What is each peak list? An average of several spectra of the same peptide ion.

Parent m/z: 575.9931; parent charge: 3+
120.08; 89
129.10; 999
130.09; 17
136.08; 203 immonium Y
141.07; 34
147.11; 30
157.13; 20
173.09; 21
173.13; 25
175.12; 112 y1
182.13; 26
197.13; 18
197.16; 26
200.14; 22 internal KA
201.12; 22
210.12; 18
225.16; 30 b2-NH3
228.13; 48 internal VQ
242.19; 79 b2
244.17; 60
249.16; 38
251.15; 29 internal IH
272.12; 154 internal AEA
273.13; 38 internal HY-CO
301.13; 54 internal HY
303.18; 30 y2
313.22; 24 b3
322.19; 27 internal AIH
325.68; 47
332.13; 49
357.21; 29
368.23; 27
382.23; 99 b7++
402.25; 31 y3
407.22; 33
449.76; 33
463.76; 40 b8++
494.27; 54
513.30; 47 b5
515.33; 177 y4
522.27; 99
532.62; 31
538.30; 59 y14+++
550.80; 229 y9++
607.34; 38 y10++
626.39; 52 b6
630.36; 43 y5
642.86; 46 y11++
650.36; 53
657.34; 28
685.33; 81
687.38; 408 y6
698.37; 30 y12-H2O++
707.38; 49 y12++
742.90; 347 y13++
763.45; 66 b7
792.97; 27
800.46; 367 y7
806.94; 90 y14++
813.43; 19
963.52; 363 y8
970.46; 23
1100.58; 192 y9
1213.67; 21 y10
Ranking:
#1 LKAEAIHYIGDLVQR 0.99
PTMs: none; Molecular formula: C78H128N22O22; Monoisotopic mass: 1724.9574 Da; Protein match: DNA-directed RNA polymerase subunit alpha (rpoA, P0A7Z4); Location: 270-284; Species: Escherichia coli

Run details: Source organism: Escherichia coli. How were the ions fragmented? By HCD.